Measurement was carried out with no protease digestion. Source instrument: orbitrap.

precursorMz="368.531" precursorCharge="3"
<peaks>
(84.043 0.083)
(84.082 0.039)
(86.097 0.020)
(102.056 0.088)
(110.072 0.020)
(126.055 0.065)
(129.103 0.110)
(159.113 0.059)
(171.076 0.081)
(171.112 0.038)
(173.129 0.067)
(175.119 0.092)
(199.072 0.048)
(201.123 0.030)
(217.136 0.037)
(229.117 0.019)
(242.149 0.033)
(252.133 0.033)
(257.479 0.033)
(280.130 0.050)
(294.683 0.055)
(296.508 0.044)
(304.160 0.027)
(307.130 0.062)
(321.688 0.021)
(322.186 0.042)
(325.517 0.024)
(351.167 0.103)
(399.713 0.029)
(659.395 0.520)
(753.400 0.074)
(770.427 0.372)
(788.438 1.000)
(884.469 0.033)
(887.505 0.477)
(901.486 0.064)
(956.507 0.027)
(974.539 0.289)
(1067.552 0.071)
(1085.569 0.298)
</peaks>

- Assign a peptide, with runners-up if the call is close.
  ESVEAKRER
Estimated confidence: almost certain, 99%

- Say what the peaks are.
  788.44 [y6], 659.40 [y5], 887.51 [y7], 770.43 [y6-H2O], 974.54 [y8], 175.12 [y1], 102.06 [a1], 294.68 [y4 2+], 199.07 [b2-H2O], 296.51 [y7 3+], 84.08 [Imm-K-NH3], 201.12 [internal VE-CO], 304.16 [y2], 325.52 [y8 3+], 321.69 [y5-NH3 2+], 229.12 [internal VE]